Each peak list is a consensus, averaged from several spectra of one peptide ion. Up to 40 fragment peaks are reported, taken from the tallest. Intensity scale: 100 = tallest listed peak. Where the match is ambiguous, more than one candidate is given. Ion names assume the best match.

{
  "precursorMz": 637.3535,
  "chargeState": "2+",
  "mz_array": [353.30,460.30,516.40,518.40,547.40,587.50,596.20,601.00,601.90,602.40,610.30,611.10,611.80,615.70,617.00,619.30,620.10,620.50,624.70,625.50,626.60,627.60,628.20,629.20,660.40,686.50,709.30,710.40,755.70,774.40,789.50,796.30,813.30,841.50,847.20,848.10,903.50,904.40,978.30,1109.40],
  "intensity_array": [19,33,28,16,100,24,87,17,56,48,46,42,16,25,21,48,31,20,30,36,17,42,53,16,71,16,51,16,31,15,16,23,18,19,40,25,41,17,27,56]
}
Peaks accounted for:
ion	m/z
y4	460.30
y5 +S	547.40
y6 +I	660.40
y7 +E	789.50
y8 +N	903.50
y9²⁺ +Q	516.40
b3-H2O	353.30
b6-H2O	709.30
b7-H2O	796.30
parent-H2O²⁺	628.20
y8 13C	904.40
Peptide: ELQNEISSLLK
Match confidence: high, 99%
Formula: C55H96N14O20 | Theoretical neutral mass: 1272.6925 Da | Cleavages seen: 6 of 10 | Taxon: Schizosaccharomyces pombe

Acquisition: The biological material was derived from Schizosaccharomyces pombe. Peptides were fragmented with CID. Fragment m/z values are accurate only to about 0.5.